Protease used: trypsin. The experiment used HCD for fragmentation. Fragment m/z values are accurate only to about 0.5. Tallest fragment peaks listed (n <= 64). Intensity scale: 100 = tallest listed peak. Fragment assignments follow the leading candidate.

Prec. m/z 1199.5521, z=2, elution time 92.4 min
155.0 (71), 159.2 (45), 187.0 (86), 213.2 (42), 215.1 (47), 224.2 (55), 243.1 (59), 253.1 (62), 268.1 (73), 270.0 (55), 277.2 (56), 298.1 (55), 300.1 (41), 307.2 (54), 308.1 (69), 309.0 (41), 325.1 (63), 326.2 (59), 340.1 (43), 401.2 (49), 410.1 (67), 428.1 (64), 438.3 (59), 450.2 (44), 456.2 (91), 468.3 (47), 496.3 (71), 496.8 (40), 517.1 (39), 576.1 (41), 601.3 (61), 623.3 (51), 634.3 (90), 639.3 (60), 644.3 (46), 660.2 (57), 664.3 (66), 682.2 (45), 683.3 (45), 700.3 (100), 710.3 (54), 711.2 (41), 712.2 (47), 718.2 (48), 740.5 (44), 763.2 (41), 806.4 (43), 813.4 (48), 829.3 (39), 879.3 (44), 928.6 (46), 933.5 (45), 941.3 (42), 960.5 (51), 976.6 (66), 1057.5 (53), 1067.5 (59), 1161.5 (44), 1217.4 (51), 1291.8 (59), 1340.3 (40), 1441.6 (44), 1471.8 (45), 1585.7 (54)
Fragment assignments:
b(2): 155.0
y(2): 253.1
b(4)-18: 325.1
b(5): 456.2
b(7): 700.3
y(7): 710.3
b(8): 813.4
b(9): 960.5
y(10): 1067.5
y(14): 1585.7
ID: GPSTLDELFEELDKNGDGEVSF
Reliability: 0.90
Calculated monoisotopic mass: 2397.0860 Da
Order not fixed by the main ion series: G1-P2, S3-L5, D6-E7, E10-L12, D13-N15, G16-V20, S21-F22